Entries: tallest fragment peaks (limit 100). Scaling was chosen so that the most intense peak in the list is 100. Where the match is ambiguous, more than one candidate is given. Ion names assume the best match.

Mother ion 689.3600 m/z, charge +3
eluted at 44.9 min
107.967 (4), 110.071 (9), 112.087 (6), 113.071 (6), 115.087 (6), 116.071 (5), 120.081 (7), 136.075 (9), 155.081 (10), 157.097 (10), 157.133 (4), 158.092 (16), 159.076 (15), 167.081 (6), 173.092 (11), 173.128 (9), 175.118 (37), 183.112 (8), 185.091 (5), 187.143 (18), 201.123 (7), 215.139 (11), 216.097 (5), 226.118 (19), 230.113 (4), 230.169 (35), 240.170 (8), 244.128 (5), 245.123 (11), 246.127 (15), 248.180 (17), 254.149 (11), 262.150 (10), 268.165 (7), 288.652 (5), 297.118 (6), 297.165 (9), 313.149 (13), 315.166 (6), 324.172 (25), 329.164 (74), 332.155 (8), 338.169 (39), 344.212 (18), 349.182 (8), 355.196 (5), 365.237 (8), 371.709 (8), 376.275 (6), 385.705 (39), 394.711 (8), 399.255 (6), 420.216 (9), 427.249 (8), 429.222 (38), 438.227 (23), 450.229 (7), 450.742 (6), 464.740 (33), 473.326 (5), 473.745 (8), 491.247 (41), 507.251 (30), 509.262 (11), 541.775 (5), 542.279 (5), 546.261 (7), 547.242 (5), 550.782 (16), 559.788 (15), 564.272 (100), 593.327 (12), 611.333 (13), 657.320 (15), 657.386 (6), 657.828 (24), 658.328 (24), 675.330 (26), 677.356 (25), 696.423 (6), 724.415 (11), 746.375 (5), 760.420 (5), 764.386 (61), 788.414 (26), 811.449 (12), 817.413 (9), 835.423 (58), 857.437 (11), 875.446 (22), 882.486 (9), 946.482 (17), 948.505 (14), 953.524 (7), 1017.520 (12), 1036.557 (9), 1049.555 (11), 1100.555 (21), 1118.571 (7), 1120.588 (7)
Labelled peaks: 112.087 immonium R-NH3 | 155.081 AT-H2O internal | 157.097 PS-CO internal | 158.092 y1-NH3 | 159.076 SA internal | 167.081 PS-H2O internal | 173.092 AT internal | 173.128 SL-CO internal | 175.118 y1 | 183.112 SL-H2O internal | 185.091 PS internal | 187.143 TL-CO internal | 201.123 SL internal | 215.139 TL internal | 216.097 GGT internal | 226.118 AAT-H2O internal | 230.113 SAA internal | 230.169 tag ion | 244.128 AAT internal | 245.123 y2-NH3 | 262.150 y2 | 315.166 SLGG internal | 332.155 y3-NH3 | 344.212 b1 | 349.182 y3 | 427.249 b2-CH4SO | 450.229 y4 | 491.247 b2 | 507.251 y5 | 546.261 y6-H2O | 547.242 y6-NH3 | 564.272 y6 | 611.333 b4-CH4SO | 657.320 b4-H2O | 675.330 b4 | 677.356 y7 | 724.415 b5-CH4SO | 746.375 y8-H2O | 760.420 a5 | 764.386 y8 | 788.414 b5 | 811.449 b6-CH4SO | 817.413 y9-H2O | 835.423 y9 | 857.437 b6-H2O | 875.446 b6 | 882.486 b7-CH4SO | 946.482 b7 | 948.505 y10 | 953.524 b8-CH4SO | 1017.520 b8 | 1049.555 y11 | 1100.555 b9-H2O | 1118.571 b9 | 1120.588 y12
Leading candidate: (tmt)-NM(ox)PSLSAATLASLGGTSSR (confident)
Explained intensity: 60%; Bond coverage: 17 of 18; Protein: Leucine-rich repeat flightless-interacting protein 1 (Lrrfip1, Q3UZ39); Organism: Mus musculus; Residues whose order the peaks leave open: P3-S4

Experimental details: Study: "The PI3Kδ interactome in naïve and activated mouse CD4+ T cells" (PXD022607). The origin of the sample is Mus musculus. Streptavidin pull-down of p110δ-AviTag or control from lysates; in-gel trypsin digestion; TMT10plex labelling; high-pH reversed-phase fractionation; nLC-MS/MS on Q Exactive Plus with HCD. Recorded for this sample: material: CD4+ T cell blasts; extract: streptavidin affinity purification; mixed: p110δ-AviTag vs control pull-down, unstimulated vs TCR-stimulated. Proteolytic enzyme: trypsin. The mass spectrometer used was Q Exactive Plus, with HCD as the fragmentation method.